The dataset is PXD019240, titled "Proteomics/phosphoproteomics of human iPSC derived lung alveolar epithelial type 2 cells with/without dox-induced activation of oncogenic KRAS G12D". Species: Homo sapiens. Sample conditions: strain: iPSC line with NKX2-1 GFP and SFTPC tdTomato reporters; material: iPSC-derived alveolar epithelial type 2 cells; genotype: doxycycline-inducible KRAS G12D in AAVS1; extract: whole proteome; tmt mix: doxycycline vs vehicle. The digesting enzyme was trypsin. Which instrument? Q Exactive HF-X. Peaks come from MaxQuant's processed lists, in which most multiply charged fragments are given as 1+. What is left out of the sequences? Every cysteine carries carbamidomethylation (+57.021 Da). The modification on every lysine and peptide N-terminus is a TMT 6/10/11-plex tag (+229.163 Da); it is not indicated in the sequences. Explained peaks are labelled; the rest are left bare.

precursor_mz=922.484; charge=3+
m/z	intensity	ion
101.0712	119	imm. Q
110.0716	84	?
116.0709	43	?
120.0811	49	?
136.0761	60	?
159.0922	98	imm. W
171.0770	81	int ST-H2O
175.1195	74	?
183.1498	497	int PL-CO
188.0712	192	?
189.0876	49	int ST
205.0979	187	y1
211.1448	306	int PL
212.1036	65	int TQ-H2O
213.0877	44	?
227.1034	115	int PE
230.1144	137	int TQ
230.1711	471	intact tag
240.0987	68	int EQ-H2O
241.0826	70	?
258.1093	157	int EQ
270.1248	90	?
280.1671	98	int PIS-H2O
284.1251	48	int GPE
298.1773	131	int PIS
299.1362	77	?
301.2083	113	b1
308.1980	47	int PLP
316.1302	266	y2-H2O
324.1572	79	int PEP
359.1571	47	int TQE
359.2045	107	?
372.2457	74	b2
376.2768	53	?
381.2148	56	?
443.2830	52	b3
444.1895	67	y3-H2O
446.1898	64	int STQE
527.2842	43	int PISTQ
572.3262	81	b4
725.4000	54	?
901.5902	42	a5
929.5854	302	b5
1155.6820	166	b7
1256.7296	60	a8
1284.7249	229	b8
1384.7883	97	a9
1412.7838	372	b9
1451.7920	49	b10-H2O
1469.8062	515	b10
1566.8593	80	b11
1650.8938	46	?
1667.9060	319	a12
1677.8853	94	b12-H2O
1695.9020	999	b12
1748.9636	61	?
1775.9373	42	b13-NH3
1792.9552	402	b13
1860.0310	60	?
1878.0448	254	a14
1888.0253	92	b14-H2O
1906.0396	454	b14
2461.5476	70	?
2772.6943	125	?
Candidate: AAAEKPEEQGPEPLPISTQEW
Conf.: 0.99
Modifications: only the fixed ones
Elemental formula: C118[13C]8H195N27[15N]2O40
Calculated mass: 2764.4325 Da
Explained intensity: 85%
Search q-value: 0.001
Protein's organism: Homo sapiens
Neutral mass: 2764.430 Da